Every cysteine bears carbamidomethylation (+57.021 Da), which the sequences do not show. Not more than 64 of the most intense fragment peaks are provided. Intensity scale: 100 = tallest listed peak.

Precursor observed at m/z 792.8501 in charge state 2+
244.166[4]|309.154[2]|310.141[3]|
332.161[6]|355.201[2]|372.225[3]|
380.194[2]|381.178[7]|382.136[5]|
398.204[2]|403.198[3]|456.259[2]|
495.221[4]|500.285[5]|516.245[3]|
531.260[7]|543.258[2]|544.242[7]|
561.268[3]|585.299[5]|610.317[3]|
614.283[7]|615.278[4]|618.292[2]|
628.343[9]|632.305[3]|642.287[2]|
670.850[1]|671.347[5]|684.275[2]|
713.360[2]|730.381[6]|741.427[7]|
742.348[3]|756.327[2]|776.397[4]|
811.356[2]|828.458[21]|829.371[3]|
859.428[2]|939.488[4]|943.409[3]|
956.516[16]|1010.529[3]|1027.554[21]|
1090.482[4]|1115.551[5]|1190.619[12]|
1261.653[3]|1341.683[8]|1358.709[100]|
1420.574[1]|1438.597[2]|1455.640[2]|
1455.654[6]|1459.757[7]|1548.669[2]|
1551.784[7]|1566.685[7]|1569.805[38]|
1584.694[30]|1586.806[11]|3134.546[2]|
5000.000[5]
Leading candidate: [+42.0106]-SHDLFNDEEHTAK - 0.90
Formula: C67H97N19O26
Calculated mass: 1583.6852 Da
Mass error: +0.3 ppm
Intensity explained: 16%
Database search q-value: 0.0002
Order not fixed by the main ion series: H2-D3, D7-E8, H10-T11
What each peak is:
- 382.136: b3
- 456.259: y4
- 495.221: b4
- 585.299: y5
- 642.287: b5
- 684.275: b11++
- 756.327: b6
- 811.356: y7-H2O
- 829.371: y7
- 943.409: y8
- 1090.482: y9
- 1420.574: b12-H2O
- 1438.597: b12
- 1455.654: y12
- 1584.694: parent

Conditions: Organism: Adineta vaga. Sample details: material: whole animal soluble protein extract. The digesting enzyme was trypsin. The experiment used timsTOF Pro as its mass spectrometer.